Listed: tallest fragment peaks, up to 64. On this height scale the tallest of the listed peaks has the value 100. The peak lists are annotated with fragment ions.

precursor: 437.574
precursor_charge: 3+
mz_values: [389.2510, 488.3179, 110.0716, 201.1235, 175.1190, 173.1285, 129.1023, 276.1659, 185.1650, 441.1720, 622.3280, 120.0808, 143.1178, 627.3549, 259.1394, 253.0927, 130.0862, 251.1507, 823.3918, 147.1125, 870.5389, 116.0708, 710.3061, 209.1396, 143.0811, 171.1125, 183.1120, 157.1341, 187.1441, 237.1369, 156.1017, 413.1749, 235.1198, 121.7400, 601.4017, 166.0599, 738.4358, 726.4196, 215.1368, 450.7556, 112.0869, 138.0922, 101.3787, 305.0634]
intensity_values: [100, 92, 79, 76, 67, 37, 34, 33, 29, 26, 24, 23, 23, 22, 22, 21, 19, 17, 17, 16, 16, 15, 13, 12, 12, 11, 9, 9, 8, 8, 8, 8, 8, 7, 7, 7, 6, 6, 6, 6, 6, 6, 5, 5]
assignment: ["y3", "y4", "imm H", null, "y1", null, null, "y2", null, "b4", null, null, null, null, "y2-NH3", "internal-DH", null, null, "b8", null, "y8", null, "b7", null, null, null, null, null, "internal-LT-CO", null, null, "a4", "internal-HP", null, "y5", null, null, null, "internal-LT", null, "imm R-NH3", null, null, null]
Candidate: STDHPTALVLTR, probability 0.99
Mods: none | Formula: C56H95N17O19 | Theoretical neutral mass: 1309.6990 Da | Bonds covered: 6 of 11 | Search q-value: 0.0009 | Protein: Transketolase (tkt, P45694) | Protein positions: 509-520 | Specificity: one end was not made by the enzyme

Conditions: The sample was taken from Bacillus subtilis subsp. subtilis str. 168. Recorded for this sample: strain: 168. The protease here was trypsin. The instrument was Q Exactive.